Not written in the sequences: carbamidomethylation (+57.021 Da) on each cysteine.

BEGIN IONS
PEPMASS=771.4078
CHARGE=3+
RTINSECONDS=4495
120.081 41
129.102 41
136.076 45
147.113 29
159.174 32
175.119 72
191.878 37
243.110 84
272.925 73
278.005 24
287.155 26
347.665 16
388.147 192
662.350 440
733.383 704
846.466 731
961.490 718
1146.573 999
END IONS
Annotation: {"y1 +R": 175.119, "y6": 662.350, "y7 +A": 733.383, "y8 +L": 846.466, "y9 +D": 961.490, "y11 +NA": 1146.573, "b4": 388.147}
Candidate sequences: {"SDNAIILAVTPANADLATSDALR": "90%"}
Elemental formula: C98H166N28O36 | Calculated mass: 2311.2020 Da | Explained intensity: 90% | Protein match: Dynamin-related GTPase (CHLRE_05g245950v5, A0A2K3DS62) | Organism: Chlamydomonas reinhardtii

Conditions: Biological source: Chlamydomonas reinhardtii. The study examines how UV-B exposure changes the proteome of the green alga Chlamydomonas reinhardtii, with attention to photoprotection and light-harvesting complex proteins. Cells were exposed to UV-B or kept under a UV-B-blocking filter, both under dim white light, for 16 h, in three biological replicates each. Recorded for this sample: material: cells, membrane-enriched pellet; treatment: control (UV-B blocked); time: 16 h; medium: High Salt Medium. The peptides result from digestion with trypsin. Recorded on Q Exactive HF.